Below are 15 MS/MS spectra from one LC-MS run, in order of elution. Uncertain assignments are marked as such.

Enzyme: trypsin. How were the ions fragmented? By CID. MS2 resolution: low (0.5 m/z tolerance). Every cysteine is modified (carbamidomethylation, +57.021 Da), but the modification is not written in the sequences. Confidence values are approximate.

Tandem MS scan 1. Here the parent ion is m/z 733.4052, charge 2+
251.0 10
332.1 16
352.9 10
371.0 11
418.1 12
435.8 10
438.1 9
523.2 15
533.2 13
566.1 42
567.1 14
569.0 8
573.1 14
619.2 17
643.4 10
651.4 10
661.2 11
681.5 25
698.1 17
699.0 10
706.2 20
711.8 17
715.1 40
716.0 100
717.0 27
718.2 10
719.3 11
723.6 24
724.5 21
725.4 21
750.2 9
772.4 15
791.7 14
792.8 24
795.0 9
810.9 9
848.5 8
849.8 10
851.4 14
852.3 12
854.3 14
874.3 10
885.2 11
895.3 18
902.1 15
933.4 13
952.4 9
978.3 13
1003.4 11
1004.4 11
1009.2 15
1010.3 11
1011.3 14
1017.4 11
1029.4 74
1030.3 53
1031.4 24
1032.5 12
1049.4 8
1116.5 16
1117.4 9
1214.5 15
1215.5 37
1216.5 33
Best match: HIVLENVQN[Deamidated]ASLK - 95%
Explained peaks:
  1215.5 y(11)
  1216.5 y(11) M+1
  706.2 b(6)
  1116.5 y(10)
  332.1 b(3)-18
  533.2 y(5)
  933.4 b(8)
  418.1 y(4)
  661.2 y(6)
  1003.4 y(9)
  251.0 b(2)
  874.3 y(8)
  1117.4 y(10) M+1

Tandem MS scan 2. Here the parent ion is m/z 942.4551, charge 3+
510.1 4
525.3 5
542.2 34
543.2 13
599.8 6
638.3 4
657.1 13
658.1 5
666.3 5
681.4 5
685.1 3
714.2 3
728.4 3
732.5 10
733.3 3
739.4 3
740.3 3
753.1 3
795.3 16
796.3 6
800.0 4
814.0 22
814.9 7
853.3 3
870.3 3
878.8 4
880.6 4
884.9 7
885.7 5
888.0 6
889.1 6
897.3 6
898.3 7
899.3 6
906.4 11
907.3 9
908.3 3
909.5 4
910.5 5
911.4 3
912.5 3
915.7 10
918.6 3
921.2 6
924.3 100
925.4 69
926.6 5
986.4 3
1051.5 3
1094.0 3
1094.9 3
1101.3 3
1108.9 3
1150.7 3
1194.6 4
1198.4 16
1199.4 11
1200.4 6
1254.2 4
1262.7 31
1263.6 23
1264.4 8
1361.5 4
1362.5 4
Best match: TAKPLVISHEGASGDYPSCTDISYQK as its M+1 isotope - 90%
Explained peaks:
  1262.7 y(23)^2+
  814.0 b(16)^2+
  1198.4 y(10)
  906.4 b(18)^2+
  1199.4 y(10) M+1
  732.5 b(15)^2+
  525.3 y(4)
  638.3 y(5)
  1361.5 y(11)
  1362.5 y(11) M+1
  1051.5 y(19)^2+
  1150.7 b(22)^2+
  1094.0 b(21)^2+

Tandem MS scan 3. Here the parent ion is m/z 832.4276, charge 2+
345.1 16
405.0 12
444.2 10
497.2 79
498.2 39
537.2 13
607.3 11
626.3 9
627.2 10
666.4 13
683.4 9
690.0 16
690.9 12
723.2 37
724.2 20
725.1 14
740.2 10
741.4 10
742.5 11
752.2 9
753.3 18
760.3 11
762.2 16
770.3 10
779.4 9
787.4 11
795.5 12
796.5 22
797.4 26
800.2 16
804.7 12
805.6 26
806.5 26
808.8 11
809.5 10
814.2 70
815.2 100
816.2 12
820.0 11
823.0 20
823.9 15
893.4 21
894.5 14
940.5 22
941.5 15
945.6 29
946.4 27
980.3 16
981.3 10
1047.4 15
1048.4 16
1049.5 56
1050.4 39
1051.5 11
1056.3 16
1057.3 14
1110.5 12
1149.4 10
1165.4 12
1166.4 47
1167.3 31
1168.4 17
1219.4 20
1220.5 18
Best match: VAIITGGASGIGECTTR as its M+1 isotope - 90%
Explained peaks:
  723.2 y(6)
  940.5 b(11)
  893.4 y(8)
  724.2 y(6) M+1
  823.0 p-18^2+
  980.3 y(9)
  941.5 b(11) M+1
  894.5 y(8) M+1
  537.2 y(4) or b(6)-18
  1165.4 y(12)
  770.3 b(9)
  981.3 y(9) M+1
  683.4 b(8)

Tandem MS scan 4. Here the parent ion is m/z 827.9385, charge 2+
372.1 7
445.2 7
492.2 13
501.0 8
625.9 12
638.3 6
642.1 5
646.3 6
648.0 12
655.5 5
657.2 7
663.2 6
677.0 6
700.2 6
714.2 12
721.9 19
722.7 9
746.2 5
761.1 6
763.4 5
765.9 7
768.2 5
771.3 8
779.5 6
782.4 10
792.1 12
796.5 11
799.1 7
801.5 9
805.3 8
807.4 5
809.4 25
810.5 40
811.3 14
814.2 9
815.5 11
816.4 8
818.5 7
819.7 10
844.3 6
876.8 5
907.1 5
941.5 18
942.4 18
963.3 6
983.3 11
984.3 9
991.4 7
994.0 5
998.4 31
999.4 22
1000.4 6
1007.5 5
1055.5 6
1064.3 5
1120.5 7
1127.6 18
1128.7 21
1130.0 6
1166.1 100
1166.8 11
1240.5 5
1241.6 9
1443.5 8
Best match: LVN[Deamidated]SLEGPPVFEQPK - 90%
Explained peaks:
  998.4 y(9)
  999.4 y(9) M+1
  721.9 y(13)^2+
  941.5 y(8)
  1127.6 y(10)
  648.0 y(5)
  714.2 b(7)
  819.7 p-17^2+
  771.3 y(14)^2+
  501.0 y(4)
  372.1 y(3)
  657.2 b(6)
  844.3 y(7)
  1240.5 y(11)
  1007.5 b(10)

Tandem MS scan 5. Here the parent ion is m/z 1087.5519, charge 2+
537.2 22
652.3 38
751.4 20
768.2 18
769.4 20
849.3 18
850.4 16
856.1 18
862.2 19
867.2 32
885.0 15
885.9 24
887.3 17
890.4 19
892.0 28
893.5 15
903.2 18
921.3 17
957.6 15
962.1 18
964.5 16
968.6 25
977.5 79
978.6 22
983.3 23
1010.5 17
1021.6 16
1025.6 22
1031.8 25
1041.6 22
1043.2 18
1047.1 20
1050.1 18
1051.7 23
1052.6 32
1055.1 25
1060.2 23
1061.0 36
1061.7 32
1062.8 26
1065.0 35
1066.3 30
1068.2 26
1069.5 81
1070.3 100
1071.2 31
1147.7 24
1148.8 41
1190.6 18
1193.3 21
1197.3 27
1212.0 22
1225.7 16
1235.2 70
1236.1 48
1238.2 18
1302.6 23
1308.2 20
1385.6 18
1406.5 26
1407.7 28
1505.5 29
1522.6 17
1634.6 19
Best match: LVNDVGAVVNTDPEVN[Deamidated]NYLK - 50%; or LVNDVGAVVNTDPEVNN[Deamidated]YLK - 20%
The doubt is over which residue is modified.
Explained peaks, taking the likeliest candidate:
  977.5 y(8)
  652.3 y(5)
  867.2 b(9)
  1505.5 y(13)
  1407.7 y(12) M+1
  1197.3 b(12)
  1406.5 y(12)
  537.2 y(4)
  978.6 y(8) M+1
  1193.3 y(10)
  751.4 y(6) or b(8)-17
  862.2 y(7)-18
  768.2 b(8)
  849.3 b(9)-18
  1522.6 b(15)

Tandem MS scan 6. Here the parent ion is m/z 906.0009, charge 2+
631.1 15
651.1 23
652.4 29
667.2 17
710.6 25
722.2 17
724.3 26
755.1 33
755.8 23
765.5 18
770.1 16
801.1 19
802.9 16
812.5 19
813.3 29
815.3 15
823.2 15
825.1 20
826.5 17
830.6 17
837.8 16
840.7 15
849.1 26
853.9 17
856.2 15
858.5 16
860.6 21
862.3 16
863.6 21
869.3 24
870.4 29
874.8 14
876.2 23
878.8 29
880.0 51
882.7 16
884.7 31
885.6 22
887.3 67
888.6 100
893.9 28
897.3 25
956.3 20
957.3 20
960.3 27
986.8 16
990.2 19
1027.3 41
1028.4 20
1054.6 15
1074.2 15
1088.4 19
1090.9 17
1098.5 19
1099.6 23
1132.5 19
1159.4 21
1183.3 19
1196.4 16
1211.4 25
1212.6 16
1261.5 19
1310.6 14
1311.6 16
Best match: ITGDIVLAAAYAHELPR as its M+1 isotope - 99%
Explained peaks:
  1027.3 y(9)
  1211.4 y(11)
  651.1 y(5)
  1159.4 b(12)
  1028.4 y(9) M+1
  956.3 y(8)
  1098.5 y(10)
  1088.4 b(11)
  722.2 y(6)
  1212.6 y(11) M+1
  1310.6 y(12)

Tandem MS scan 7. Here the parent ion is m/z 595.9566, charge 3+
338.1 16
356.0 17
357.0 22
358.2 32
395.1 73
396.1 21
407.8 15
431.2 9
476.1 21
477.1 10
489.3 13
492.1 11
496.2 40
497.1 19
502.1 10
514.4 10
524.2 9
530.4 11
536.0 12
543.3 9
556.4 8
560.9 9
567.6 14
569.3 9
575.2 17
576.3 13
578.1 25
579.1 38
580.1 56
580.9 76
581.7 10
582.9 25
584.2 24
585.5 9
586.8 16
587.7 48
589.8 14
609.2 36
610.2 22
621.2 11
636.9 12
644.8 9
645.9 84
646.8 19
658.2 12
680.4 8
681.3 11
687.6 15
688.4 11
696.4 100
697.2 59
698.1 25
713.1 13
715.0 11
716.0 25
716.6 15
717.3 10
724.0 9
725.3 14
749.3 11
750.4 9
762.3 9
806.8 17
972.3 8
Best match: HN[Deamidated]GQNYVYSLLTGYR - 80%; or HNGQN[Deamidated]YVYSLLTGYR - 10%
The doubt is over which residue is modified.
Explained peaks, taking the likeliest candidate:
  696.4 b(12)^2+
  645.9 b(11)^2+
  395.1 y(3)
  496.2 y(4)
  609.2 y(5)
  358.2 b(6)^2+
  396.1 y(3) M+1
  338.1 y(2)
  407.8 b(7)^2+
  489.3 b(8)^2+

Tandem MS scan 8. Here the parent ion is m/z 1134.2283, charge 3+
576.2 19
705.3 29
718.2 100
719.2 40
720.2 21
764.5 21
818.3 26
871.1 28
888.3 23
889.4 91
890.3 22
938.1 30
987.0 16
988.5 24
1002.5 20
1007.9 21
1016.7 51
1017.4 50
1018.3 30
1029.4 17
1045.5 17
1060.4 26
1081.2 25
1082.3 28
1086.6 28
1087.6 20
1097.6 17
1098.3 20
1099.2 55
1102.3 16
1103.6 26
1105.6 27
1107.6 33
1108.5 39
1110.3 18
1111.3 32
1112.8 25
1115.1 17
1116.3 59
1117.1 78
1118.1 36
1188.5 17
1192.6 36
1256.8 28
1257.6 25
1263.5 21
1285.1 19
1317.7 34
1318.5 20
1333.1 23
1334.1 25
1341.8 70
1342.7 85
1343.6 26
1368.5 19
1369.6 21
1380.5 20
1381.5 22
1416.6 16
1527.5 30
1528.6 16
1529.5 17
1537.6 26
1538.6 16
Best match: SSNLGSMRPEVPLPPDASSTLFVEGLPANCTR as its M+1 isotope - 60%
Explained peaks:
  718.2 y(6)
  1341.8 b(26)^2+
  1116.3 y(10)
  1016.7 y(19)^2+
  1017.4 y(9)
  719.2 y(6) M+1
  1192.6 b(23)^2+
  1018.3 y(9) M+1
  1256.8 b(24)^2+
  888.3 y(8)
  1263.5 y(11)
  1285.1 b(25)^2+
  1368.5 b(13)

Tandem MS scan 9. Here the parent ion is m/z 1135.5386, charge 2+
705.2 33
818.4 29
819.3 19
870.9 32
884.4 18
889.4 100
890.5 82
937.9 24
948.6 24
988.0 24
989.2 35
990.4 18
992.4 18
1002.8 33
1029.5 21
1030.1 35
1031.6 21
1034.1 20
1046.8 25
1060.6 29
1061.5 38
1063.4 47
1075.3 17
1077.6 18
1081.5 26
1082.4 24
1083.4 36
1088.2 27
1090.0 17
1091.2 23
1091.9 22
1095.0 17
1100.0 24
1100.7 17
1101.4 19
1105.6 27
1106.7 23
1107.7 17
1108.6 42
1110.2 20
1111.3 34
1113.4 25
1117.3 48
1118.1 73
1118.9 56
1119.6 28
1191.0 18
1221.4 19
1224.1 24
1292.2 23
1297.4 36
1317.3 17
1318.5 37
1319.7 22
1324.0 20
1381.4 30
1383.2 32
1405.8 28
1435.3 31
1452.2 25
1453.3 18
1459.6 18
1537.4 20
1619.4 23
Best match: unidentified

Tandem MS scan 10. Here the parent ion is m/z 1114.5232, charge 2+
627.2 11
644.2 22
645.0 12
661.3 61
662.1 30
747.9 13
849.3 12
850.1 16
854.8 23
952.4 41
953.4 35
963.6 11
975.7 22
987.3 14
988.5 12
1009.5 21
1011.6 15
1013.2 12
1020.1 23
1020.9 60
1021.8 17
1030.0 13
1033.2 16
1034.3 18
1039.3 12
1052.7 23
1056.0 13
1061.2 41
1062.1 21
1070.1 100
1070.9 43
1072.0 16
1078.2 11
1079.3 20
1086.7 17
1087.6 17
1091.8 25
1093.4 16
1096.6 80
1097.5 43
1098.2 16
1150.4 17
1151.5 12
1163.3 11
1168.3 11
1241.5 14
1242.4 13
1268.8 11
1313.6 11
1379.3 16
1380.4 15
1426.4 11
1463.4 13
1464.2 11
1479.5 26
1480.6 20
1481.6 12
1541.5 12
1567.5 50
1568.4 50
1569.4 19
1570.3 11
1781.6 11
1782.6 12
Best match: VNYANVSTNN[Deamidated]YALDEIQEVA - 55%; or VNYANVSTN[Deamidated]NYALDEIQEVA - 15%
The doubt is over which residue is modified.
Explained peaks, taking the likeliest candidate:
  661.3 b(6)
  1568.4 y(14) M+1
  1567.5 y(14)
  662.1 b(6) M+1
  644.2 b(6)-17
  1150.4 y(10)
  987.3 y(9)
  1241.5 b(11)
  1242.4 b(11) M+1
  645.0 b(6)-17 M+1
  1151.5 y(10) M+1
  849.3 b(8)
  1078.2 b(10)
  963.6 b(9)

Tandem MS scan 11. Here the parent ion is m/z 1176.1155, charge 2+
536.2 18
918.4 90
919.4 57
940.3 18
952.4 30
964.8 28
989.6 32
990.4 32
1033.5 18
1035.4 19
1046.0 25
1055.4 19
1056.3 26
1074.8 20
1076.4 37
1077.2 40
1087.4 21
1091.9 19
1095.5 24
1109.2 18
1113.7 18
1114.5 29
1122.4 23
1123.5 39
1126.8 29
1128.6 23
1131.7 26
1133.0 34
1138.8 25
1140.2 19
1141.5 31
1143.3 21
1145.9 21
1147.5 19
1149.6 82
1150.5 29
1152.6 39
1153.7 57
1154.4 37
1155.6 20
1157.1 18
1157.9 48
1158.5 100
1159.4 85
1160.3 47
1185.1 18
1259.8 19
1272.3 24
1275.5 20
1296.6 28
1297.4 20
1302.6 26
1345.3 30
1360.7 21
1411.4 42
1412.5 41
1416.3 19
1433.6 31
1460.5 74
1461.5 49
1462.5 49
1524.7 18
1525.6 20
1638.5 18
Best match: NTATIQVVIDGYSAPLTAGNFAK - 45%; or STANIQVIIDGYSAPLTAGNFAK - 45%
The fragments do not clearly separate these candidates.
Explained peaks, taking the likeliest candidate:
  918.4 y(9)
  919.4 y(9) M+1
  1411.4 y(14)
  1412.5 y(14) M+1
  1076.4 y(11)
  989.6 y(10)
  1433.6 b(14)
  1296.6 y(13)
  1095.5 b(11)-17
  1275.5 b(12)
  1297.4 y(13) M+1
  1525.6 y(15) M+1
  1055.4 b(10)
  940.3 b(9)
  536.2 y(5)
  1524.7 y(15)

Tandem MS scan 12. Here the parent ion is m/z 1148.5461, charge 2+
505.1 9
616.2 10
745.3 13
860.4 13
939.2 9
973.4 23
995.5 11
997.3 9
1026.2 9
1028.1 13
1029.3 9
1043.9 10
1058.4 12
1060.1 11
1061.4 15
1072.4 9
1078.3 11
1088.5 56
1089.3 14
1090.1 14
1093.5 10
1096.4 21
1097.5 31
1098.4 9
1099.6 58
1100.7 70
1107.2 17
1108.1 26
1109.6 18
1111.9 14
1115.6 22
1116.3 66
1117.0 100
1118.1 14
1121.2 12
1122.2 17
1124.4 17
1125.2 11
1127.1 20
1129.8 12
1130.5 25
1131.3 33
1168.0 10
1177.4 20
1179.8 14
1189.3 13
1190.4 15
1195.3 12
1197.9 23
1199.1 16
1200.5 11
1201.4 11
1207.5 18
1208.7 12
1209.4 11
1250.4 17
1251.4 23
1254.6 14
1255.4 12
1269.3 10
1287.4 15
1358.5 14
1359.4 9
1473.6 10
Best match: LPM[Oxidation]FGCTDASQVLN[Deamidated]ELQEVK - 90%
Explained peaks:
  973.4 y(8)
  1096.4 b(10)
  1207.5 b(11)-17
  1358.5 y(12)
  860.4 y(7)
  745.3 y(6)
  1208.7 b(11)-17 M+1
  1200.5 y(10)
  1201.4 y(10) M+1
  1473.6 y(13)
  616.2 y(5)
  505.1 b(4)
  1359.4 y(12) M+1

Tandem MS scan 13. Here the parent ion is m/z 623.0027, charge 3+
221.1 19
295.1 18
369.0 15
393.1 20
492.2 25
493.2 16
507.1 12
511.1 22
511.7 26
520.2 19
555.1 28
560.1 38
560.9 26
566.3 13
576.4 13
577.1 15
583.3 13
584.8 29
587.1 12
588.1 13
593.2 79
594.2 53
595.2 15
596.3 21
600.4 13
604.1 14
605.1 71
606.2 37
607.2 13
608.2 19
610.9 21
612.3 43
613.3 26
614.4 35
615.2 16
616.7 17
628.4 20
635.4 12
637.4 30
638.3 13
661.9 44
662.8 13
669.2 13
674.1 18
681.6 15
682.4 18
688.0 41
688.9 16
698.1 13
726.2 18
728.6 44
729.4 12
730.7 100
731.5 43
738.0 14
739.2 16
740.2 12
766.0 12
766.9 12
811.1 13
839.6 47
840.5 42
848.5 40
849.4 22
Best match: AVFALEALSHSFTVFAR as its M+1 isotope - 99%
Explained peaks:
  593.2 y(5)
  728.6 b(14)-18^2+
  688.0 b(13)^2+
  848.5 y(15)^2+
  637.4 b(12)^2+
  492.2 y(4)
  393.1 y(3)
  520.2 b(10)^2+
  811.1 b(15)^2+
  576.4 y(5)-17

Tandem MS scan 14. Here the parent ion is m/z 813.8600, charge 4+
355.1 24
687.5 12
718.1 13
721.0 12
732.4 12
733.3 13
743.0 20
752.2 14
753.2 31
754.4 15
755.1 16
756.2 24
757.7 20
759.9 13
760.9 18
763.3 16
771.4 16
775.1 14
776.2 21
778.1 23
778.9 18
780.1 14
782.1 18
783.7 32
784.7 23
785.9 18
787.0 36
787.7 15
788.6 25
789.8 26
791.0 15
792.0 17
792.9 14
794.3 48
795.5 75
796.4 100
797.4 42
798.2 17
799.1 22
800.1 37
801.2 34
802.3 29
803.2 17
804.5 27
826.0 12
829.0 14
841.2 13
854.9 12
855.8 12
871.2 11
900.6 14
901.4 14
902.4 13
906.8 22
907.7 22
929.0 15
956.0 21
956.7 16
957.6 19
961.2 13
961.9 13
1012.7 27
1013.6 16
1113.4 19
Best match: no confident match

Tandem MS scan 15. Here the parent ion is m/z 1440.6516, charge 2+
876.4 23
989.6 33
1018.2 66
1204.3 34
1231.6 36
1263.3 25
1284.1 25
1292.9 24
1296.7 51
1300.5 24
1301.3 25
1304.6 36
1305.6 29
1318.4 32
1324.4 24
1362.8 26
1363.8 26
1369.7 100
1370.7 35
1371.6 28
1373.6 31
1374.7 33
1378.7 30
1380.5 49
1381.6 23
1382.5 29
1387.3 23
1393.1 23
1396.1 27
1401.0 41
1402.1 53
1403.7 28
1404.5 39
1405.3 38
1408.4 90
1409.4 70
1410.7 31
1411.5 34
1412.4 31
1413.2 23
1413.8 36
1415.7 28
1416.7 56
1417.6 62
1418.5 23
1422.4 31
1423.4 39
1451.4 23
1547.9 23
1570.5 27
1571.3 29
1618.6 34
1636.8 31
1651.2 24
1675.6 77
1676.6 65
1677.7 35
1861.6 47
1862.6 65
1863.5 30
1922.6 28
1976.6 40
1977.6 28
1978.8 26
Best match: MPMEDEVADWGGQEWELYLENLPK as its M+1 isotope - 90%
Explained peaks:
  1675.6 y(14)
  1018.2 b(9)
  1676.6 y(14) M+1
  1861.6 y(15)
  1976.6 y(16)
  1304.6 y(10)
  1204.3 b(10)
  1618.6 y(13)
  989.6 y(8)
  1374.7 y(23)^2+
  1318.4 b(12)
  1305.6 y(10) M+1
  1977.6 y(16) M+1
  1300.5 b(12)-18
  876.4 y(7)